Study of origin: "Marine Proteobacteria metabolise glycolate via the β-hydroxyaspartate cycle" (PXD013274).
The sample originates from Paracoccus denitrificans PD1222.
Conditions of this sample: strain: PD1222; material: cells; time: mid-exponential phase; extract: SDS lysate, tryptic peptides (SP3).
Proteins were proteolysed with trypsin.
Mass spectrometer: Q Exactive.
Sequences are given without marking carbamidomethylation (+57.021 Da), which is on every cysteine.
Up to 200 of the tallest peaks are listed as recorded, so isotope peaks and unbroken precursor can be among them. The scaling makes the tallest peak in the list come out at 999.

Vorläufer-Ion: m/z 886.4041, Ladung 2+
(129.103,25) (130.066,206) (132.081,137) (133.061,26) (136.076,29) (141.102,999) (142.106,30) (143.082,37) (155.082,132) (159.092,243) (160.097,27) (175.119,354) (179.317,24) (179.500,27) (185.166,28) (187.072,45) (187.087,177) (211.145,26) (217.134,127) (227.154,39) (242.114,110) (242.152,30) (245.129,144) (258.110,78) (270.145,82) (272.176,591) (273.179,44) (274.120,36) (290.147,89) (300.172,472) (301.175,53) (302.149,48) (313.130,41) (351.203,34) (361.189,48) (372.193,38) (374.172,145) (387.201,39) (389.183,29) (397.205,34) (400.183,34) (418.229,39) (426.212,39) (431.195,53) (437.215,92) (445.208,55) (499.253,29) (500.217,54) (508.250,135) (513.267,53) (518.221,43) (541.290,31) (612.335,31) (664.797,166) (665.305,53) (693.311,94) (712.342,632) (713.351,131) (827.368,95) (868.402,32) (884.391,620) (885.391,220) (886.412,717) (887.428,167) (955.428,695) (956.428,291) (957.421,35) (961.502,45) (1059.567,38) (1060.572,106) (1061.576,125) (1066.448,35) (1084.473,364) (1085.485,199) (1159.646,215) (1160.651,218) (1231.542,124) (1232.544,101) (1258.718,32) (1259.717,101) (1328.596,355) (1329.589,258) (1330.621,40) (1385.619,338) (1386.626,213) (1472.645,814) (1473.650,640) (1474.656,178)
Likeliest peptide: IWSGPFEAGDGFAFDR
Match probability: 99%
Next best: nothing close
Modifications: none
Molecular formula: C83H110N20O24
Monoisotopic mass: 1770.8002 Da
Matched intensity: 74%
Backbone bonds with an ion: 13 of 15
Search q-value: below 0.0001
Protein: tRNA pseudouridine synthase B (truB, A1B5U1)
Species: Paracoccus denitrificans
Precursor neutral mass: 1770.794 Da
Order not fixed by the main ion series: I1-W2, G11-F12
Peak assignments: internal-GP at 155.082 | imm. W at 159.092 | imm. W 13C at 160.097 | y1+ at 175.119 | internal-PF-CO at 217.134 | internal-SGP at 242.114 | internal-PF at 245.129 | internal-EAG at 258.110 | a2+ at 272.176 | a2+ 13C at 273.179 | internal-WS at 274.120 | y2+ at 290.147 | b2+ at 300.172 | b2+ 13C at 301.175 | internal-GPF at 302.149 | internal-PFE at 374.172 | b3+ at 387.201 | internal-SGPF at 389.183 | b4-H2O+ at 426.212 | internal-GPFE at 431.195 | y3+ at 437.215 | internal-PFEA at 445.208 | y4+ at 508.250 | y12++ at 664.797 | y13++ at 693.311 | y6+ at 712.342 | y6+ 13C at 713.351 | y7+ at 827.368 | y8+ at 884.391 | y8+ 13C at 885.391 | prec++ at 886.412 | y9+ at 955.428 | y9+ 13C at 956.428 | y10+ at 1084.473 | y10+ 13C at 1085.485 | y11+ at 1231.542 | y11+ 13C at 1232.544 | y12+ at 1328.596 | y12+ 13C at 1329.589 | y13+ at 1385.619 | y13+ 13C at 1386.626 | y14+ at 1472.645 | y14+ 13C at 1473.650 | y14+ 13C2 at 1474.656
Looks chimeric with: AAAGELVVVDSLNIAEAK, 2+, precursor 885.49. Ions: b2+ at 143.082 | b5+ at 400.183 | y4+ at 418.229 | b6+ at 513.267 | b7+ at 612.335 | y10+ at 1059.567